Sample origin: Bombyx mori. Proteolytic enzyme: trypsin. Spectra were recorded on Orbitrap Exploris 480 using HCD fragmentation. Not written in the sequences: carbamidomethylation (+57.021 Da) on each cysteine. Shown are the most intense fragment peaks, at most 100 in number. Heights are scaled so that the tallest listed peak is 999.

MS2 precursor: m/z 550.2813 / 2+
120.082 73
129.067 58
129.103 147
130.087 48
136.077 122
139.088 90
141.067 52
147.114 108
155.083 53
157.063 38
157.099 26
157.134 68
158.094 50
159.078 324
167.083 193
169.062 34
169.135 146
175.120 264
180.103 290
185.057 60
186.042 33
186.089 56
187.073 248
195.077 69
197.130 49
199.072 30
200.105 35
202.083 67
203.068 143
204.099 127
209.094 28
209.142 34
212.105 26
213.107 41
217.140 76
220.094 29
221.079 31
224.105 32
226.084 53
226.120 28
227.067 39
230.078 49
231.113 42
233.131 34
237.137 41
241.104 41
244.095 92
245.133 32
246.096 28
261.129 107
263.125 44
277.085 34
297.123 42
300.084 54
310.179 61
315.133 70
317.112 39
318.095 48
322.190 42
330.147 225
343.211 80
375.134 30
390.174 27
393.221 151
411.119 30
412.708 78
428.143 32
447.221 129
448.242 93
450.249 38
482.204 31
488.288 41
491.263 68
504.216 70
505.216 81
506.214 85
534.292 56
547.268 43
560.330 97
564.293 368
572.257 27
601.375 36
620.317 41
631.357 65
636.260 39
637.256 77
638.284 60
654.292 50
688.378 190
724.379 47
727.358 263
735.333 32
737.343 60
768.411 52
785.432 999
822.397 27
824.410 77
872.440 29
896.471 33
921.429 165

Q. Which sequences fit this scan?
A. DAQPGAGNTLR (near certain, 98%)

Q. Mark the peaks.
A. {"175.120": "y1", "631.357": "y6", "688.378": "y7", "785.432": "y8", "393.221": "y8++", "187.073": "b2", "315.133": "b3", "158.094": "y1-NH3", "768.411": "y8-NH3", "896.471": "y9-NH3", "448.242": "y9-H2O++", "169.062": "b2-H2O", "297.123": "b3-H2O", "159.078": "a2", "186.089": "internal GAG", "226.120": "internal PGA"}

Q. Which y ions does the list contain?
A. y1, y6, y7 and y8.